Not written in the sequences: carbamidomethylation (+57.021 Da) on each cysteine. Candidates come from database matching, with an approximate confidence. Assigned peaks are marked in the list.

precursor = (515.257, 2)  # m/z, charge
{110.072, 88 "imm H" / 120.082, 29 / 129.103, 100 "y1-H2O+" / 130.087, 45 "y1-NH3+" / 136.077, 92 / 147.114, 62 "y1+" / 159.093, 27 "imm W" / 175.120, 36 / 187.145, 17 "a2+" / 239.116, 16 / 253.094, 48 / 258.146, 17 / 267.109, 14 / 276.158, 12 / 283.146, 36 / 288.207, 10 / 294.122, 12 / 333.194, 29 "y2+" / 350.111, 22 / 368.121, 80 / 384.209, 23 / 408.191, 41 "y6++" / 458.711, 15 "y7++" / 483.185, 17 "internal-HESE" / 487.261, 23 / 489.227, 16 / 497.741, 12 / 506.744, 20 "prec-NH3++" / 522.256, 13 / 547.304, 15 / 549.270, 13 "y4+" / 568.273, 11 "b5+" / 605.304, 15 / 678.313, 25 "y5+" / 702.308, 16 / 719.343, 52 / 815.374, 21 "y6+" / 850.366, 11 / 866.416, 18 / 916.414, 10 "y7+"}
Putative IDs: {"LTHESEWK": "very strong"}
PTMs: none; Elemental formula: C46H68N12O15; Backbone bonds with an ion: 7 of 7; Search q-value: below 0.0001; Protein match: Probable arginine--tRNA ligase, cytoplasmic (101737924, A0A8R1WK71); Protein positions: 590-597; Precursor neutral mass: 1028.499 Da; Order not shown by the fragments: none

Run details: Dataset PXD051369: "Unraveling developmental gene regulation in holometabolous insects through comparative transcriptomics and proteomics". Sample species: Bombyx mori. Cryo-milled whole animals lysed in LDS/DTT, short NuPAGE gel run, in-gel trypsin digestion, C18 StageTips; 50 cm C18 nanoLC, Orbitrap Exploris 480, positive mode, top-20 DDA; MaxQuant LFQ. The sample: material: whole animal; time: egg, freshly laid (white); stage: egg. Protease: trypsin. Mass spectrometer Orbitrap Exploris 480, fragmentation HCD.